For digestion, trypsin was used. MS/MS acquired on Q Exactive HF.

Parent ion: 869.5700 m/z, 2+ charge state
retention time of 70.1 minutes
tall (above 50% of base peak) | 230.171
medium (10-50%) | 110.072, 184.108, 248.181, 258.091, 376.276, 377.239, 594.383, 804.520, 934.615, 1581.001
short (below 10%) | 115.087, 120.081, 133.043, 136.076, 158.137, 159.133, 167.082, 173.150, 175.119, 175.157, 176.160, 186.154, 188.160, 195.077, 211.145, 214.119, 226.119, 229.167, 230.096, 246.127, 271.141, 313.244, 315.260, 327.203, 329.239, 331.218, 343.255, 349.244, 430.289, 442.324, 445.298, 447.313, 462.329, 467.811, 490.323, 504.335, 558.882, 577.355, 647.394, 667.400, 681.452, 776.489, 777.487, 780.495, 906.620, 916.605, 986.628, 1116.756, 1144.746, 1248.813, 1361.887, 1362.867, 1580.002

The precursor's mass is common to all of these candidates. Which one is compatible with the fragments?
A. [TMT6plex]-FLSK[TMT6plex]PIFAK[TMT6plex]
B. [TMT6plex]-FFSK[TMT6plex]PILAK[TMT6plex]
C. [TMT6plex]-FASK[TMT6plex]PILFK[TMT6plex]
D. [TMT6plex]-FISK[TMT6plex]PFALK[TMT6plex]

Final answer: A, [TMT6plex]-FLSK[TMT6plex]PIFAK[TMT6plex].

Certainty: confident
Assigned peaks:
| m/z | ion |
|---|---|
| 120.081 | F immonium |
| 230.171 | cleaved tag |
| 349.244 | a1 |
| 376.276 | y1 |
| 377.239 | b1 |
| 430.289 | y2-NH3 |
| 447.313 | y2 |
| 462.329 | a2 |
| 467.811 | b4^2 |
| 490.323 | b2 |
| 577.355 | b3 |
| 594.383 | y3 |
| 681.452 | y8^2 |
| 804.520 | y5 |
| 906.620 | a4 |
| 916.605 | b4-H2O |
| 934.615 | b4 |
| 1116.756 | a6 |
| 1144.746 | b6 |
| 1248.813 | y7 |
| 1361.887 | y8 |
| 1362.867 | b8 |